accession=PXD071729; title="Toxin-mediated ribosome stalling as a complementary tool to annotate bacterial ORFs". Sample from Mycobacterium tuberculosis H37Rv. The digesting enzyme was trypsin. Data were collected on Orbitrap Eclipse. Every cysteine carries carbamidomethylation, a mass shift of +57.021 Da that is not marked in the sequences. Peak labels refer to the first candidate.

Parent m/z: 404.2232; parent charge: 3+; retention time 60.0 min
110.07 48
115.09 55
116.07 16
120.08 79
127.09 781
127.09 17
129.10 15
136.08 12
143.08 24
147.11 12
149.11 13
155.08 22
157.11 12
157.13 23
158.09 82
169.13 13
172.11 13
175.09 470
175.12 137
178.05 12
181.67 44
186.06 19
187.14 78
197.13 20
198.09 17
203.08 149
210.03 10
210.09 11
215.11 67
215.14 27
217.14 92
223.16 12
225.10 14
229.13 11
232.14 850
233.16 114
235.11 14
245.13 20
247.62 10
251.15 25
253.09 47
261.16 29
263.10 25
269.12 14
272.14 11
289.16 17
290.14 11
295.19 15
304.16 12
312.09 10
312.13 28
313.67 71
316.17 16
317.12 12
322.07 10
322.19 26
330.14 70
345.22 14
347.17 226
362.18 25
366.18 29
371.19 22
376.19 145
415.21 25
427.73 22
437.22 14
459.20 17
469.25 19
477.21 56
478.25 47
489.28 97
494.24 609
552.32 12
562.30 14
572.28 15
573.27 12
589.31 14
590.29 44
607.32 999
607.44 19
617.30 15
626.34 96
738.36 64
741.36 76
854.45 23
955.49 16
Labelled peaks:
* 175.12 = y_1 +R
* 232.14 = y_2 +G
* 289.16 = y_3 +G
* 376.19 = y_4 +S
* 489.28 = y_5 +L
* 626.34 = y_6 +H
* 313.67 = y_6(2+)
* 741.36 = y_7 +D
* 371.19 = y_7(2+)
* 854.45 = y_8 +L
* 427.73 = y_8(2+)
* 955.49 = y_9 +T
* 478.25 = y_9(2+)
* 143.08 = b_2 +AA
* 157.11 = y_1-H2O
* 158.09 = y_1-NH3
* 215.11 = y_2-NH3
* 272.14 = y_3-NH3
* 362.18 = y_7-H2O(2+)
* 469.25 = y_9-H2O(2+)
* 115.09 = a_2
* 366.18 = internal LDH
* 110.07 = H immonium
Likeliest peptide: AALTLDHLSGGR (0.99)
Theoretical neutral mass: 1209.6466 Da; Precursor mass error: +1.0 ppm; Cleavages seen: 10 of 11; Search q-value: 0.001; Species: Mycobacterium tuberculosis; Precursor neutral mass: 1209.648 Da; Specificity: one end was not made by the enzyme